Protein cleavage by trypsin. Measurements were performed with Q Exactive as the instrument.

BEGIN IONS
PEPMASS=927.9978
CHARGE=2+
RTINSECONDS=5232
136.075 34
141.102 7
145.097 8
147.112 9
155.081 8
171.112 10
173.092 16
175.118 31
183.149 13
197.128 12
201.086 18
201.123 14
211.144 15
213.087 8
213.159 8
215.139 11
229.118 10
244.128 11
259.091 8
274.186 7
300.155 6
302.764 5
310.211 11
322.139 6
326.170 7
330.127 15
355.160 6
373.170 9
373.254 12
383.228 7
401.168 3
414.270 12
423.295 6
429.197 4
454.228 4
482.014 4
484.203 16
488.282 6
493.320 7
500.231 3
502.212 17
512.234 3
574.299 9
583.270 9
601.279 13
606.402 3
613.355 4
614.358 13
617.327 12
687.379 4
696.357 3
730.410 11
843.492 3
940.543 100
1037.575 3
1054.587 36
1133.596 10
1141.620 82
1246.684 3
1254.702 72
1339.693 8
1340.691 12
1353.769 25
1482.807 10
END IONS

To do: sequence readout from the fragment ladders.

Converting the precursor at m/z 927.9978 (2+) to neutral mass gives 1853.981 Da.

y ions, from the C-terminus, starting at water plus a proton (19.018):
y1 175.118: +156.100 = R
y2 274.186: +99.068 = V
y3 373.254: +99.068 = V
y4 488.282: +115.028 = D
y5 617.327: +129.045 = E
y6 730.410: +113.083 = L/I
y7 843.492: +113.082 = L/I
y8 940.543: +97.051 = P
y9 1054.587: +114.044 = N
y10 1141.620: +87.033 = S
y11 1254.702: +113.082 = L/I
y12 1353.769: +99.067 = V
y13 1482.807: +129.038 = E
Going from the last y ion to the whole peptide (MH+): 372.18 = a gap of unknown composition

The b series goes from the N-terminus, and its starting value is a proton (1.007):
b2 173.092: +172.085 = a gap that fits A + T (order open)
b3 244.128: +71.036 = A
b4 373.170: +129.042 = E
b5 502.212: +129.042 = E
b6 601.279: +99.067 = V

What the steps support is <gap 172.085>AEEVLSNPLLEDVVR; they leave the rest open. L = Leu or Ile.

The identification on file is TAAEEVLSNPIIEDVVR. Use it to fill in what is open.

172.085 = TA (calculated 172.085)
Peptide mass: 1853.973 Da (calculated).

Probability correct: 0.99
Labelled peaks:
m/z 940.54: y8
m/z 1141.62: y10
m/z 1254.70: y11
m/z 1054.59: y9
m/z 175.12: y1
m/z 1353.77: y12
m/z 201.09: internal AE
m/z 502.21: b5
m/z 484.20: b5-H2O
m/z 173.09: b2
m/z 330.13: internal AEE
m/z 211.14: internal PI
m/z 201.12: internal LS
m/z 601.28: b6
m/z 183.15: internal PI-CO
m/z 617.33: y5
m/z 373.25: y3
m/z 730.41: y6
m/z 244.13: b3
m/z 229.12: internal EV
m/z 1482.81: y13
m/z 373.17: b4
m/z 583.27: b6-H2O
m/z 145.10: a2
m/z 259.09: internal EE
m/z 213.16: internal VL
m/z 155.08: b2-H2O
m/z 274.19: y2
m/z 355.16: b4-H2O
m/z 488.28: y4
m/z 429.20: internal AEEV
m/z 843.49: y7
m/z 401.17: internal AAEE
m/z 696.36: b7-H2O